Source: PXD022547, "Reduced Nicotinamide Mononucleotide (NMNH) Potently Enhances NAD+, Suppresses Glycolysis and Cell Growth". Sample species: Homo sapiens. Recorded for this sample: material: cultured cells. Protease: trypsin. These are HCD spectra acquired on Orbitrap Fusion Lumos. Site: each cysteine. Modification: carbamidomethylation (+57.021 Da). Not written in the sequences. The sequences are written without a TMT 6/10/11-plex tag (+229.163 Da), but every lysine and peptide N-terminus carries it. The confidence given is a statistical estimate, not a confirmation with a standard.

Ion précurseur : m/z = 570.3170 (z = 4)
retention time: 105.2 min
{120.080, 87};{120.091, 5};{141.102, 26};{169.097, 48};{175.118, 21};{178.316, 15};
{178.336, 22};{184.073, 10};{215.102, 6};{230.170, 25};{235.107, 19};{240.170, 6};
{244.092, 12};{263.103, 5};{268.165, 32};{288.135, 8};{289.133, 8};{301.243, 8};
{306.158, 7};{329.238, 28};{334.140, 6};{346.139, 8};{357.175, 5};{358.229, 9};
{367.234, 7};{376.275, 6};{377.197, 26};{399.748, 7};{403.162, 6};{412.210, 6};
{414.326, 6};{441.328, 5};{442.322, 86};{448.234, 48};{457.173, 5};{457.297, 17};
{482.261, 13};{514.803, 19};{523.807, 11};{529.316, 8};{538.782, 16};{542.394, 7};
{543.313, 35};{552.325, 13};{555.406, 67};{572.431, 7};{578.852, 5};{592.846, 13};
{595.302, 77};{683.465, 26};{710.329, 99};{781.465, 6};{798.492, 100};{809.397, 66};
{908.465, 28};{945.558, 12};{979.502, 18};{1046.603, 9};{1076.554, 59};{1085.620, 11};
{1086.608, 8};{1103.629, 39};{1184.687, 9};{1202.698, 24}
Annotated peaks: 120.080 -> immonium F; 141.102 -> PA-CO internal; 169.097 -> PA internal; 175.118 -> y(1); 215.102 -> VD internal; 230.170 -> cleaved tag; 235.107 -> DF-CO internal; 244.092 -> QD internal; 263.103 -> DF internal; 268.165 -> VPA internal; 289.133 -> y(2)-NH3; 301.243 -> a(1); 306.158 -> y(2); 329.238 -> b(1); 334.140 -> DFA internal; 357.175 -> LQD internal; 367.234 -> VPAV internal; 377.197 -> y(3); 414.326 -> a(2); 442.322 -> b(2); 448.234 -> y(4); 482.261 -> PAVVD internal; 538.782 -> y(10)^2; 555.406 -> b(3); 595.302 -> y(5); 683.465 -> b(4); 710.329 -> y(6); 781.465 -> b(5)-NH3; 798.492 -> b(5); 809.397 -> y(7); 908.465 -> y(8); 945.558 -> b(6); 979.502 -> y(9); 1046.603 -> b(7); 1076.554 -> y(10); 1085.620 -> b(8)-H2O; 1086.608 -> b(8)-NH3; 1103.629 -> b(8); 1184.687 -> b(9)-H2O; 1202.698 -> b(9)
Leading candidate: VILQDFTGVPAVVDFAAMR
P(correct): 99%
Chemical formula: C102[13C]4H169N24[15N]O28S | From protein: Cytoplasmic aconitate hydratase (ACO1, P21399) | Organism: Homo sapiens | Measured neutral mass: 2277.239 Da